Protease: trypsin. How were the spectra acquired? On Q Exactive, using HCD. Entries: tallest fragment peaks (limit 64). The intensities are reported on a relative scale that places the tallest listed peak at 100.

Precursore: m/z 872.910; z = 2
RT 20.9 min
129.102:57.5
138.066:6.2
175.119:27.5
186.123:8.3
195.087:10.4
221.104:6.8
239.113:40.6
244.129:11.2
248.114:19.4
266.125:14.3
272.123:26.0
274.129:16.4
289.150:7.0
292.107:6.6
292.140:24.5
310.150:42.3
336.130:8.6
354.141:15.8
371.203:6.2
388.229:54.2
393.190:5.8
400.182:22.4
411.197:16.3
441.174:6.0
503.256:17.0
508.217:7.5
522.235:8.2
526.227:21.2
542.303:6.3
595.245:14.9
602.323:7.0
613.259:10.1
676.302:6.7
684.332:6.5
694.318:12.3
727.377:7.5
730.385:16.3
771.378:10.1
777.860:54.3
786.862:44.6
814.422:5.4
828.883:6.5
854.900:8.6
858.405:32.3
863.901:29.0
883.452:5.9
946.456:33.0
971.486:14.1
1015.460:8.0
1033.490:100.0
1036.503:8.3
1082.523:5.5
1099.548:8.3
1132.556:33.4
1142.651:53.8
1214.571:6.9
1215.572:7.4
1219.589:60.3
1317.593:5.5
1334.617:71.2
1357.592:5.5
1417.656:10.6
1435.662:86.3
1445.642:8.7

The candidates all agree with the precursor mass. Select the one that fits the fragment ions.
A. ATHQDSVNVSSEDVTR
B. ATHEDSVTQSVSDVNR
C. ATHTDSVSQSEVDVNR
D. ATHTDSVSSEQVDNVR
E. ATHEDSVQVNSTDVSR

Option D: ATHTDSVSSEQVDNVR. Ion matches (b and y): 4 for A, 7 for B, 17 for C, 19 for D and 5 for E.

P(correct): 0.99
Explained peaks: [(175.12, "y1"), (221.10, "int(TH-H2O)"), (239.11, "int(TH)"), (292.14, "b3-H2O"), (310.15, "b3"), (336.13, "int(HTD-H2O)"), (354.14, "int(HTD)"), (371.20, "y3-NH3"), (388.23, "y3"), (393.19, "b4-H2O"), (400.18, "b8^2"), (411.20, "b4"), (441.17, "int(HTDS)"), (503.26, "y4"), (508.22, "b10^2"), (526.23, "b5"), (595.25, "b6-H2O"), (602.32, "y5"), (613.26, "b6"), (694.32, "b7-H2O"), (730.39, "y6"), (777.86, "y14-H2O^2"), (786.86, "y14^2"), (828.88, "y15-NH3^2"), (863.90, "precursor-H2O^2"), (946.46, "y8"), (1033.49, "y9"), (1132.56, "y10"), (1219.59, "y11"), (1317.59, "y12-NH3"), (1334.62, "y12"), (1357.59, "b13"), (1417.66, "y13-H2O"), (1435.66, "y13")]